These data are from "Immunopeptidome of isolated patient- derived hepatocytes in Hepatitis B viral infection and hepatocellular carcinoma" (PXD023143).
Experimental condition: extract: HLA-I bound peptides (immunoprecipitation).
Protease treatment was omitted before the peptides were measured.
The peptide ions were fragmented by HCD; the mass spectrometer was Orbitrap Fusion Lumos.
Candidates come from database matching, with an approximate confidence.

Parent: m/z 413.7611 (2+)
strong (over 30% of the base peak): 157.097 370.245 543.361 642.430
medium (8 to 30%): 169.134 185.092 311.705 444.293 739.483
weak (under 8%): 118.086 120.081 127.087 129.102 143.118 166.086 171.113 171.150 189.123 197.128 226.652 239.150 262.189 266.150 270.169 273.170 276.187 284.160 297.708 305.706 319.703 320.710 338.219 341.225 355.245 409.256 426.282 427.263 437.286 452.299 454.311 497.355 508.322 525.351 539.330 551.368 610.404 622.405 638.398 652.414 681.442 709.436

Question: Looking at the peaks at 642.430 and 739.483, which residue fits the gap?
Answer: The residue matching the gap of 97.053 is proline (P), residue mass 97.053.

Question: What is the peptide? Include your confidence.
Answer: SPVVRVAV (firm, 99%)

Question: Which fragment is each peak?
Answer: 118.086 -> y1, 157.097 -> a2, 169.134 -> int(PV-CO), 171.113 -> y2-H2O, 185.092 -> b2, 189.123 -> y2, 197.128 -> int(PV), 266.150 -> b3-H2O, 270.169 -> b5^2, 284.160 -> b3, 319.703 -> b6^2, 355.245 -> int(VVR), 370.245 -> y7^2, 426.282 -> y4-H2O, 427.263 -> y4-NH3, 444.293 -> y4, 452.299 -> int(PVVR), 454.311 -> int(VVRV), 539.330 -> b5, 543.361 -> y5, 551.368 -> int(PVVRV), 610.404 -> a6, 622.405 -> int(PVVRVA), 638.398 -> b6, 642.430 -> y6, 681.442 -> a7, 709.436 -> b7, 739.483 -> y7

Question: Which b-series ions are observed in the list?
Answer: b2, b3, b5, b6 and b7.